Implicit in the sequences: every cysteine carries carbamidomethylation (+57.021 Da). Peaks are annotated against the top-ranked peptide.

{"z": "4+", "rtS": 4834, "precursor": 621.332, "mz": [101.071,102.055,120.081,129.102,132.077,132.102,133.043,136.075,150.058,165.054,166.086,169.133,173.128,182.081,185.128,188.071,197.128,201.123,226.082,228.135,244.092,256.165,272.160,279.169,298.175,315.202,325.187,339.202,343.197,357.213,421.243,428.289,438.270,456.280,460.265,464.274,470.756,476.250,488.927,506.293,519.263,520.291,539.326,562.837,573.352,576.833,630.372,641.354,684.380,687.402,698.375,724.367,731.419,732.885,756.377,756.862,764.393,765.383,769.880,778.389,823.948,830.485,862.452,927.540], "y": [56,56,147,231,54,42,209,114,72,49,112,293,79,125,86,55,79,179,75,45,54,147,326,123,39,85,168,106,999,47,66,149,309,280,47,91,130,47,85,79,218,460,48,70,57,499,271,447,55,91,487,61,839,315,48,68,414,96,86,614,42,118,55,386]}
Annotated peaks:
101.071 → Q immonium
102.055 → E immonium
133.043 → C(cam) immonium
169.133 → int(PV-28)
173.128 → int(VT-28)
197.128 → int(PV)
201.123 → int(VT)
226.082 → int(EN-18)
228.135 → int(QV)
244.092 → int(EN)
272.160 → int(TGI)
298.175 → int(PVT)
460.265 → y3
464.274 → y8^2
470.756 → b10^2
519.263 → b15^3
520.291 → b11^2
573.352 → y4
576.833 → b12^2
630.372 → y5
641.354 → b13^2
698.375 → b14^2
731.419 → y6
769.880 → b15-17^2
778.389 → b15^2
830.485 → y7
862.452 → y15-18^2
927.540 → y8
Sequences that fit: {"ARAASARGAQVIENCPVTGIRVW": "high, 99%"}
Share of listed intensity explained: 55% | Backbone bonds with an ion: 11 of 22 | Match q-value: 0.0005 | Protein match: Sarcosine dehydrogenase, mitochondrial (SARDH, Q9UL12) | Residues: 221-243 | Taxon: Homo sapiens | Observed mass: 2481.299 Da | Stretches of unproven order: A1-Q10, R21-W23

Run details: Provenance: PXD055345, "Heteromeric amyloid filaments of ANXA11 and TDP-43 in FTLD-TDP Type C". Organism of origin: Homo sapiens. Sample details: material: prefrontal cortex, sarkosyl-insoluble filament extract; clinical group: FTLD-TDP type C; extract: sarkosyl-insoluble, chymotrypsin digest; fraction: 2. The digestion used chymotrypsin. The peptide ions were fragmented by HCD; the mass spectrometer was Q Exactive Plus.